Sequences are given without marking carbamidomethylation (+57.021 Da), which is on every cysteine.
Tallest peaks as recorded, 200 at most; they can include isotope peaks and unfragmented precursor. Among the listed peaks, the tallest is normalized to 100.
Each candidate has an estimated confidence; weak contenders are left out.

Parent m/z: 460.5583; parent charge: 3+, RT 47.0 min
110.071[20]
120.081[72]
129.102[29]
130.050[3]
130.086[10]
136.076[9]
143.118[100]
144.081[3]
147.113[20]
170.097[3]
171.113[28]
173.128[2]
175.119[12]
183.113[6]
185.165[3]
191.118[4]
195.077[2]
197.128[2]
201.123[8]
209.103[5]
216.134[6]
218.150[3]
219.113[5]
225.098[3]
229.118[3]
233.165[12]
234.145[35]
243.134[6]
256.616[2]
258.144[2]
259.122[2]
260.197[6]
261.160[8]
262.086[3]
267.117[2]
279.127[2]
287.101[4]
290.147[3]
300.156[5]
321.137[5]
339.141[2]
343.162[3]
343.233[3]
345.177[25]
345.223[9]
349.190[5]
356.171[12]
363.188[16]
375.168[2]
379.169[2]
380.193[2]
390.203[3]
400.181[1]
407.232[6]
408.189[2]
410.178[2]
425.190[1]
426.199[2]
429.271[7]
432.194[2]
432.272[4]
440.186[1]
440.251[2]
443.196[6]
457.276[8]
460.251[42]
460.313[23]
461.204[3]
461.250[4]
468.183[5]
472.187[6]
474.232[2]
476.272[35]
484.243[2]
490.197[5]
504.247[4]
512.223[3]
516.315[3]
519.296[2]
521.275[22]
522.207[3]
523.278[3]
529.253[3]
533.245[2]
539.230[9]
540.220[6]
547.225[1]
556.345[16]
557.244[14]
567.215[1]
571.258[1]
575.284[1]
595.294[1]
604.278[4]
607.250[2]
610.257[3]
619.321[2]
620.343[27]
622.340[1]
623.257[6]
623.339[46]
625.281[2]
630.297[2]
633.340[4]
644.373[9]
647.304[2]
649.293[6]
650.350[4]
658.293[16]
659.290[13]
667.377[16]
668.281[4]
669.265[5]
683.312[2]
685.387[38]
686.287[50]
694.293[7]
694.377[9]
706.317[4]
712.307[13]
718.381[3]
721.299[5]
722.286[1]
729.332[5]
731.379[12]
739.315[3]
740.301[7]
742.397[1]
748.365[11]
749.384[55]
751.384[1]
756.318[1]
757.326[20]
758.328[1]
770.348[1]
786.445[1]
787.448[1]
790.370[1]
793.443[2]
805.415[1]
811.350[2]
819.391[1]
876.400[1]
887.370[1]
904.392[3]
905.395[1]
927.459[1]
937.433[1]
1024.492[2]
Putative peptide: FAHSNEAFLESK (confidence 0.99)
Formula: C62H90N16O20 | Calculated monoisotopic mass: 1378.6517 Da | Explained intensity: 44% | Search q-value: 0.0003 | Neutral mass: 1378.653 Da
Assigned peaks: 147.11: y1+ +K; 234.15: y2+ +S; 363.19: y3+ +E; 476.27: y4+ +L; 623.34: y5+ +F; 694.38: y6+ +A; 1024.49: y9+ +SNE; 219.11: b2+ +FA; 356.17: b3+ +H; 557.24: b5+ +SN; 279.13: b5++; 686.29: b6+ +E; 757.33: b7+ +A; 379.17: b7++; 904.39: b8+ +F; 129.10: y1-H2O+; 130.09: y1-NH3+; 216.13: y2-H2O+; 345.18: y3-H2O+; 805.42: y7-H2O+; 425.19: b4-H2O+; 539.23: b5-H2O+; 540.22: b5-NH3+; 668.28: b6-H2O+; 669.27: b6-NH3+; 739.32: b7-H2O+; 740.30: b7-NH3+; 887.37: b8-NH3+; 191.12: a2+; 529.25: a5+; 658.29: a6+; 729.33: a7+; 876.40: a8+; 209.10: AH internal; 225.10: HS internal; 233.17: FL-CO internal; 243.13: LE internal; 261.16: FL internal; 339.14: HSN internal; 390.20: FLE internal; 410.18: AHSN internal; 468.18: HSNE internal; 110.07: H immonium; 120.08: F immonium; 758.33: b7+ isotope; 905.40: b8+ isotope

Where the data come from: Enzymatic digestion was performed using trypsin. Measurements were performed with Orbitrap Exploris 480 as the instrument.